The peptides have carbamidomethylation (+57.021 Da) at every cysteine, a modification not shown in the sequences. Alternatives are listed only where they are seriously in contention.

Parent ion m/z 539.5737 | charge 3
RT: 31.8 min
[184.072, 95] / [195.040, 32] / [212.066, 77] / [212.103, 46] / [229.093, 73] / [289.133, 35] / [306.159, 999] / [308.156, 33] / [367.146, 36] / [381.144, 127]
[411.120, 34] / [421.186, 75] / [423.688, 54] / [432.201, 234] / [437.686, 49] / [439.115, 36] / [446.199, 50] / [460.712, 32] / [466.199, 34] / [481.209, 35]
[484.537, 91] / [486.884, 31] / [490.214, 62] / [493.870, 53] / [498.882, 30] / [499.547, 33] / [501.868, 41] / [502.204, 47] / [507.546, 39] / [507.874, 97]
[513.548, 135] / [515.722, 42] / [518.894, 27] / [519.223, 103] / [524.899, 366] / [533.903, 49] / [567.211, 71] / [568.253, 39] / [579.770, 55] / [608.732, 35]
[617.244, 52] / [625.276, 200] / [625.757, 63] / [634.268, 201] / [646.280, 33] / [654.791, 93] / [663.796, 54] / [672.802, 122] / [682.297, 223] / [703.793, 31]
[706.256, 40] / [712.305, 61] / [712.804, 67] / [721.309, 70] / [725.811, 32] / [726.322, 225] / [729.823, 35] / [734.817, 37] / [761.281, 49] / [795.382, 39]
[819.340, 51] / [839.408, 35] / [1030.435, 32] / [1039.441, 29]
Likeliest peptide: NNGEKPNITGFDMR + an aluminium ion in place of three protons (+23.958 Da) (site open)
ID confidence: fairly high
Source protein: Uncharacterized protein (CTHT_0025810, G0S681)
Protein positions: 9-22
Organism: Chaetomium thermophilum
Measured neutral mass: 1615.699 Da
Annotation:
y2 306.159
y6 726.322
y5 625.276
b7-NH3++ 381.144
b2-NH3 212.066
y3 421.186
b2 229.093
b5 567.211
b8++ 446.199
p-NH3+++ 533.903
b7-NH3 761.281
b8-NH3++ 437.686
PN internal 212.103
y4 568.253
b4 439.115
y2-NH3 289.133
y7 839.408
a4 411.120

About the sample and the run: Taxonomy: Thermochaetoides thermophila. Sample conditions: material: purified mitochondrial complex I. Protease used: trypsin. MS2 spectra: HCD, acquired on Orbitrap Fusion Lumos.